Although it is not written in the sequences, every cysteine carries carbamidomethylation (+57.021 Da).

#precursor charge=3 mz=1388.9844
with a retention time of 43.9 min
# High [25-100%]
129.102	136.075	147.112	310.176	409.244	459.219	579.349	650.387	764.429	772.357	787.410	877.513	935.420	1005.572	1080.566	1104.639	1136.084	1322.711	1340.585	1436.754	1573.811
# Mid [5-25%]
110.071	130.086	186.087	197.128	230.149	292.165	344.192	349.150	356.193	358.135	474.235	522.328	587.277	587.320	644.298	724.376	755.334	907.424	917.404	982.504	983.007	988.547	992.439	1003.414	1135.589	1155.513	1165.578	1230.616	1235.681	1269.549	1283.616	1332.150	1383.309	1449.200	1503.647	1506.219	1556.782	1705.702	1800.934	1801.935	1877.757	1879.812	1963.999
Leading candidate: TKNDGAGQYGYNAYSN[+0.9840]GDQPVYNIHNSMVQLNAGIVYK
ID confidence: 98%
Calculated mass: 4163.9283 Da | Explained intensity: 95% | Backbone bonds with an ion: 31 of 37 | Measured neutral mass: 4163.931 Da
Peak annotations: {"147.11": "y1 +K", "310.18": "y2 +Y", "409.24": "y3 +V", "522.33": "y4 +I", "579.35": "y5 +G", "650.39": "y6 +A", "764.43": "y7 +N", "877.51": "y8 +L", "1005.57": "y9 +Q", "1104.64": "y10 +V", "1235.68": "y11 +M", "1322.71": "y12 +S", "1436.75": "y13 +N", "1573.81": "y14 +H", "787.41": "y14^2+", "1800.93": "y16 +NI", "1964.00": "y17 +Y", "982.50": "y17^2+", "1080.57": "y19^2+ +PV", "1230.62": "y22^2+ +GDQ", "230.15": "b2 +TK", "344.19": "b3 +N", "459.22": "b4 +D", "587.28": "b6 +GA", "644.30": "b7 +G", "772.36": "b8 +Q", "935.42": "b9 +Y", "992.44": "b10 +G", "1155.51": "b11 +Y", "1269.55": "b12 +N", "1340.59": "b13 +A", "1503.65": "b14 +Y", "1705.70": "b16 +SN[+0.9840]", "1877.76": "b18 +GD", "1003.41": "b19^2+ +Q", "129.10": "y1-18", "130.09": "y1-17", "292.17": "y2-18", "988.55": "y9-17", "1556.78": "y14-17", "1135.59": "y20-18^2+", "1136.08": "y20-17^2+", "755.33": "b8-17", "917.40": "b9-18", "907.42": "a9", "1383.31": "p-17^3+", "186.09": "int. GQ", "197.13": "int. PV", "349.15": "int. GQY", "356.19": "int. QLN", "358.14": "int. NDGA", "474.24": "int. PVYN", "587.32": "int. PVYNI", "724.38": "int. PVYNIH", "110.07": "immonium H", "136.08": "immonium Y", "983.01": "y17^2+ 13C", "1801.94": "y16 13C"}

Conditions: The biological source of the sample is Prevotella intermedia ATCC 25611 = DSM 20706. Sample details: strain: ATCC 25611. The proteins had been digested by trypsin. Source instrument: Orbitrap Fusion Lumos.